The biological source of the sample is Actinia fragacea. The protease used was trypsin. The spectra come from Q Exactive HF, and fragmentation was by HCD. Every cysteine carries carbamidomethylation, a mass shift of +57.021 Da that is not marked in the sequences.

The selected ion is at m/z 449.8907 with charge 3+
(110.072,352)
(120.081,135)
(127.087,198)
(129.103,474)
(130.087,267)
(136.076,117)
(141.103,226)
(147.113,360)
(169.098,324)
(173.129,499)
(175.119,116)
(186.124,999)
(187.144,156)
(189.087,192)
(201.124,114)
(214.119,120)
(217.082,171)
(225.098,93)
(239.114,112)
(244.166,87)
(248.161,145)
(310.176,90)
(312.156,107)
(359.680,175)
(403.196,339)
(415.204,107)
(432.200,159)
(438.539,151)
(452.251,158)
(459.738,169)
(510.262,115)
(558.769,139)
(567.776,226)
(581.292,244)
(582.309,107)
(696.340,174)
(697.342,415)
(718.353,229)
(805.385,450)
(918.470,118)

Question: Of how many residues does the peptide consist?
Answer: 12 amino acid residues.

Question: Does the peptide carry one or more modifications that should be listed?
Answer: No, nothing to report.

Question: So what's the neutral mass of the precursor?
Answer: Mass (neutral) 1346.650 Da, computed as (m/z − 1.00728) × 3.

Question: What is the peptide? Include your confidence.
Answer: NVDTLSHEGFTK
Match probability: 0.99

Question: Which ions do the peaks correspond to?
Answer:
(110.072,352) [imm. H]
(120.081,135) [imm. F]
(127.087,198) [unassigned]
(129.103,474) [y1-H2O]
(130.087,267) [y1-NH3]
(136.076,117) [unassigned]
(141.103,226) [unassigned]
(147.113,360) [y1]
(169.098,324) [unassigned]
(173.129,499) [int LS-CO]
(175.119,116) [unassigned]
(186.124,999) [a2]
(187.144,156) [unassigned]
(189.087,192) [int DT-CO]
(201.124,114) [int LS]
(214.119,120) [b2]
(217.082,171) [int DT]
(225.098,93) [int SH]
(239.114,112) [unassigned]
(244.166,87) [unassigned]
(248.161,145) [y2]
(310.176,90) [unassigned]
(312.156,107) [unassigned]
(359.680,175) [y6(2+)]
(403.196,339) [y7(2+)]
(415.204,107) [unassigned]
(432.200,159) [unassigned]
(438.539,151) [unassigned]
(452.251,158) [y4]
(459.738,169) [y8(2+)]
(510.262,115) [y9(2+)]
(558.769,139) [y10-H2O(2+)]
(567.776,226) [y10(2+)]
(581.292,244) [y5]
(582.309,107) [unassigned]
(696.340,174) [unassigned]
(697.342,415) [unassigned]
(718.353,229) [y6]
(805.385,450) [y7]
(918.470,118) [y8]

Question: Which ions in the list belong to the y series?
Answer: y1, y2, y4, y5, y6, y7, y8, y9 and y10.

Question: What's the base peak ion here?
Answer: The identity of the m/z 186.124 peak is a2: the first 2 residues (NV), charge 1+, minus CO.